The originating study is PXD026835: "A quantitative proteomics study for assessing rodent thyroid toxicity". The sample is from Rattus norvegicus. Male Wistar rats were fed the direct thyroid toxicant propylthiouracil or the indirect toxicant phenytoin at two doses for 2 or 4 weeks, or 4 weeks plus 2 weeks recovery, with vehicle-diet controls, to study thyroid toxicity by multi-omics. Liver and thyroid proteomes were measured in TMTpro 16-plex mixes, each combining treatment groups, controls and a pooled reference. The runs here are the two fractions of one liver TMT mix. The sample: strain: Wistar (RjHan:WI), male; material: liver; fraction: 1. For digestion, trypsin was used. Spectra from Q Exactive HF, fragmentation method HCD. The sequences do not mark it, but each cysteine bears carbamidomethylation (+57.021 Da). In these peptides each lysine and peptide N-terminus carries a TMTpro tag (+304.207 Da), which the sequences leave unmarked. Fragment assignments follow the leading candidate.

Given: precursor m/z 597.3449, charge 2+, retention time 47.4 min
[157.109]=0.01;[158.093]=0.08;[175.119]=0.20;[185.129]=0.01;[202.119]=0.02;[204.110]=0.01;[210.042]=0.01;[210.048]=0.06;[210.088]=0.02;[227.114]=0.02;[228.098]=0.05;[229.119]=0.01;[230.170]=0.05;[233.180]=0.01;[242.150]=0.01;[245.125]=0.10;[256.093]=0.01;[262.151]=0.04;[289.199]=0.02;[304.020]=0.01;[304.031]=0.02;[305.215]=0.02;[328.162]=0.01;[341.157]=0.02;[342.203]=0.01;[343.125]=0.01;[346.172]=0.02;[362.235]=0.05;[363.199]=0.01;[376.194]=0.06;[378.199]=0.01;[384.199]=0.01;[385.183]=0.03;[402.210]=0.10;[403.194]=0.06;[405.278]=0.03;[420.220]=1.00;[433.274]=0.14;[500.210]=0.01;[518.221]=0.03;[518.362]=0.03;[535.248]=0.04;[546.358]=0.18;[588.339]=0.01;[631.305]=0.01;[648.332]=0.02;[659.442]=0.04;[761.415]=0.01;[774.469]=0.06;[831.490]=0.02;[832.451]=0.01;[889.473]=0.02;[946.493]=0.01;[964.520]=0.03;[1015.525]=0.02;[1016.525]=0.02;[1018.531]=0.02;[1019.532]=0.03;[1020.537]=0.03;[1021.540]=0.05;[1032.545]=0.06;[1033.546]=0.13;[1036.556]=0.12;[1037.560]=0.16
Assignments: 157.11 -> y1-H2O, 158.09 -> y1-NH3, 175.12 -> y1, 185.13 -> int. AL, 229.12 -> int. LD, 245.13 -> y2-NH3, 262.15 -> y2, 305.22 -> whole tag, 342.20 -> int. LLD, 346.17 -> y3-NH3, 362.24 -> b1, 363.20 -> y3, 402.21 -> y4-H2O, 403.19 -> y4-NH3, 405.28 -> a2, 420.22 -> y4, 433.27 -> b2, 518.22 -> y5-NH3, 518.36 -> a3, 535.25 -> y5, 546.36 -> b3, 588.34 -> parent-H2O 2+, 631.31 -> y6-NH3, 648.33 -> y6, 659.44 -> b4, 761.42 -> y7, 774.47 -> b5, 831.49 -> b6, 832.45 -> y8
Hits:
1) GALLDGTSR (prob. 99%)
Modified residues: only the fixed ones; Calculated mass: 1192.6736 Da; Mass error: +1.3 ppm; Bond coverage: 8 of 8; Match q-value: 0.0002; Precursor neutral mass: 1192.675 Da; Stretches of unproven order: none